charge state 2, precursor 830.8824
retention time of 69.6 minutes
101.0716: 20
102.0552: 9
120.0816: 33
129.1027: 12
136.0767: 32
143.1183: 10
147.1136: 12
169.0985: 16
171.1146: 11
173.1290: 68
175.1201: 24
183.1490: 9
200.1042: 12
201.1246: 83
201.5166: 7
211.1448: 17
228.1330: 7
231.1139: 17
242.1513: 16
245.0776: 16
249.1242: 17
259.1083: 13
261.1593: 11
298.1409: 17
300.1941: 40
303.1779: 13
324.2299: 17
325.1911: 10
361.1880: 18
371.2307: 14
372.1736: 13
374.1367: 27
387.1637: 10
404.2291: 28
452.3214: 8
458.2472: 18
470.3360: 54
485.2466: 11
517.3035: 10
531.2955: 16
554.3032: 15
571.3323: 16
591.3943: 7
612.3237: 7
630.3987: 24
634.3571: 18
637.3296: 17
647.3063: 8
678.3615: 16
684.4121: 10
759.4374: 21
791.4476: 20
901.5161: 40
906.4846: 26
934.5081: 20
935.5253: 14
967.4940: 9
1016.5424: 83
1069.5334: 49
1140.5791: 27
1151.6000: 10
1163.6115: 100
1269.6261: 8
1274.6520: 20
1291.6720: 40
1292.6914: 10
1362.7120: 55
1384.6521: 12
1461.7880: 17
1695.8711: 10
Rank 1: EFDEAYDLFEVQR
Confidence: very high, 99%
PTMs: none
Molecular formula: C75H105N17O26
Monoisotopic mass: 1659.7417 Da
Precursor mass error: +5.2 ppm
Share of listed intensity explained: 24%
Bond coverage: 10 of 12
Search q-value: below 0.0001
Order not shown by the fragments: E1-F2, E10-V11
Peak identities:
imm Q: 101.0716
a1: 102.0552
imm F: 120.0816
imm Y: 136.0767
y1: 175.1201
a2: 249.1242
b2-H2O: 259.1083
y2: 303.1779
b3-H2O: 374.1367
y4: 531.2955
y5: 678.3615
y6: 791.4476
y7: 906.4846
y8: 1069.5334
y9: 1140.5791
y10: 1269.6261
y11: 1384.6521

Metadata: The material is from Saccharomyces cerevisiae. The proteins were cleaved with trypsin. The data were collected using HCD fragmentation.